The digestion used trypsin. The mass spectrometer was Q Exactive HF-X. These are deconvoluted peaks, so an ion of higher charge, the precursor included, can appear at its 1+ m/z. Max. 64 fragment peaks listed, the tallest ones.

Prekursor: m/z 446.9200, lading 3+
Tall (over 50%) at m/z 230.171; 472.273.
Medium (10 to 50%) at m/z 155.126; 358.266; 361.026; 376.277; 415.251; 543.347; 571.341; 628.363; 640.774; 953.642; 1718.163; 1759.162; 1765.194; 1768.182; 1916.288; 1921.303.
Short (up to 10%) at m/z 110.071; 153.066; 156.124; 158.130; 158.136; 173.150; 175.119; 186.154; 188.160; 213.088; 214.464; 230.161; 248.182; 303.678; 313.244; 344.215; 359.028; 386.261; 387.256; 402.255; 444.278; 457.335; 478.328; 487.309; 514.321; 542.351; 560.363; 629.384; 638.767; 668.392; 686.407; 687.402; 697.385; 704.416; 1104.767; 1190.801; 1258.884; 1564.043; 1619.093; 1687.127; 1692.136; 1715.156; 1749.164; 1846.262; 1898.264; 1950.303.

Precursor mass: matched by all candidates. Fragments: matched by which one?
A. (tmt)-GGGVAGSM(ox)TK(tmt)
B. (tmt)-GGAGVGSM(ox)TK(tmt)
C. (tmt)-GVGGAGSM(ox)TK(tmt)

The answer is B. Matches among the b and y ions: 4 for A, 6 for B and 4 for C.

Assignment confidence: 99%
Labelled peaks:
  376.277 y1+
  344.215 b2+
  415.251 b3+
  472.273 b4+
  571.341 b5+
  628.363 b6+
  358.266 y1-H2O+
  230.161 y2-H2O++
  560.363 y3-CH4SO+
  303.678 y3-H2O++
  704.416 y5-CH4SO+
  697.385 b7-H2O+
  387.256 a3+
  444.278 a4+
  543.347 a5+
  230.171 whole tag